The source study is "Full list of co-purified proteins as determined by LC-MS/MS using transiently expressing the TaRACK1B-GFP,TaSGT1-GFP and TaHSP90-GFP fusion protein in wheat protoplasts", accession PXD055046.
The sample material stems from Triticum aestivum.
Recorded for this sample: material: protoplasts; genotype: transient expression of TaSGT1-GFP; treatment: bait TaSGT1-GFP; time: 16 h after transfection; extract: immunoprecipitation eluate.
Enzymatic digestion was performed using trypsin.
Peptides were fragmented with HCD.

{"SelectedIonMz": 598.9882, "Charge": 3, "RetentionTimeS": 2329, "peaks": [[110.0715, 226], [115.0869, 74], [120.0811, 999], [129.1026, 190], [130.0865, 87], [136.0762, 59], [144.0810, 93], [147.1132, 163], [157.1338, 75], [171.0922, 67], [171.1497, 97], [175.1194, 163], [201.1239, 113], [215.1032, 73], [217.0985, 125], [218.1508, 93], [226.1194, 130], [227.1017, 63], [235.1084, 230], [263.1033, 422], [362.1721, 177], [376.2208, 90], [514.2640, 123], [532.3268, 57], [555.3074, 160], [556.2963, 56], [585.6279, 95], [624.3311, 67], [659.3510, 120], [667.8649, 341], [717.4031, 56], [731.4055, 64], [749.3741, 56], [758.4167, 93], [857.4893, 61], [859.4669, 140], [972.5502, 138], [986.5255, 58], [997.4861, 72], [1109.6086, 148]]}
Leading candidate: FDVVPQHIQNQLSAAK - very strong
Modifications: none
Chemical formula: C80H127N23O24
Calculated monoisotopic mass: 1793.9424 Da
Error: +0.2 ppm
Backbone bonds with an ion: 10 of 15
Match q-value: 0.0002
Observed mass: 1793.943 Da
Order taken from the database: F1-D2, P5-Q6, N10-L12, S13-A14
What each peak is: y1 at 147.11, y2 at 218.15, y4 at 376.22, y7 at 731.41, y8 at 859.47, y9 at 972.55, y10 at 1109.61, y10 2+ at 555.31, y12 2+ at 667.86, y13 2+ at 717.40, b2 at 263.10, b3 at 362.17, y1-H2O at 129.10, y1-NH3 at 130.09, y2-NH3 at 201.12, y12-NH3 2+ at 659.35, y14-NH3 2+ at 758.42, a2 at 235.11, DV internal at 215.10, PQ internal at 226.12, H immonium at 110.07, F immonium at 120.08